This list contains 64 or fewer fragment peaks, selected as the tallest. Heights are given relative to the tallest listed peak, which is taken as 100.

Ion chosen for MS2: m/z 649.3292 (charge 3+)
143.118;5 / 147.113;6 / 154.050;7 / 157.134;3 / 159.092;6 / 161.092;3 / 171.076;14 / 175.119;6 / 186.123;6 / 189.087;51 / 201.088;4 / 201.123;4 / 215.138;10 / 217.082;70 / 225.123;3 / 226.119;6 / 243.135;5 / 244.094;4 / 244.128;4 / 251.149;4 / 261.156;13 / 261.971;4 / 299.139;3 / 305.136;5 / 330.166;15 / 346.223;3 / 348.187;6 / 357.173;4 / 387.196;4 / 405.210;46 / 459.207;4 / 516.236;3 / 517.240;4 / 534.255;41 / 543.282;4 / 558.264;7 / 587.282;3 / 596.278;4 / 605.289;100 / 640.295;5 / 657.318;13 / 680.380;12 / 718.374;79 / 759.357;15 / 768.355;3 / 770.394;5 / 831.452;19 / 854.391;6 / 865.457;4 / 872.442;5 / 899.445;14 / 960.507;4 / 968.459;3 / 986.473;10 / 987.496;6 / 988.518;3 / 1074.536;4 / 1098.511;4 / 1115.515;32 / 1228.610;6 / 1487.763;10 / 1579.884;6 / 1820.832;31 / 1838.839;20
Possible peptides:
* SELEGKDINELIAEGSNK (almost certain)
Calculated mass: 1944.9640 Da | Precursor error: +0.9 ppm | Share of listed intensity explained: 74% | Backbone bonds with an ion: 15 of 17 | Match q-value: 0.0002 | Protein: 60S acidic ribosomal protein P2 (BJF96_g7785, A0A2J8BW35) | Position in protein: 44-61 | Organism: Verticillium dahliae | Specificity: one end was not made by the enzyme | Order not shown by the fragments: S1-E2, K6-D7
Fragment assignments: 147.113 -> y_1 | 186.123 -> int. GK | 189.087 -> a_2 | 201.088 -> int. AE | 215.138 -> int. EL-CO | 217.082 -> b_2 | 225.123 -> int. EL-H2O | 243.135 -> int. EL | 244.094 -> int. NE | 244.128 -> y_2-NH3 | 261.156 -> y_2 | 330.166 -> b_3 | 348.187 -> y_3 | 387.196 -> y_4-H2O | 405.210 -> y_4 | 459.207 -> b_4 | 516.236 -> b_5 | 534.255 -> y_5 | 558.264 -> b_10++ | 587.282 -> y_6-H2O | 605.289 -> y_6 | 718.374 -> y_7 | 759.357 -> b_7 | 831.452 -> y_8 | 865.457 -> y_16++ | 872.442 -> b_8 | 960.507 -> y_9 | 968.459 -> b_9-H2O | 986.473 -> b_9 | 1074.536 -> y_10 | 1098.511 -> b_10-NH3 | 1115.515 -> b_10 | 1228.610 -> b_11 | 1487.763 -> y_14

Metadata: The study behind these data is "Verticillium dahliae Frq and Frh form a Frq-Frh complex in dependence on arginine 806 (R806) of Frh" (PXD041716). Species: Verticillium dahliae JR2. The study tests whether the clock proteins Frq and Frh of the plant pathogenic fungus Verticillium dahliae form a complex, and whether this depends on arginine 806 of Frh. GFP pull-downs from strains expressing Frh-GFP or Frh(R806H)-GFP were compared with a wild-type control carrying free GFP, in three biological replicates. Experimental condition: strain: JR2; material: mycelium; medium: simulated xylem medium; time: 2 days; extract: GFP pull-down eluate. The protease here was trypsin. Tandem mass spectra were obtained on Q Exactive HF. These are deconvoluted peaks, so an ion of higher charge, the precursor included, can appear at its 1+ m/z.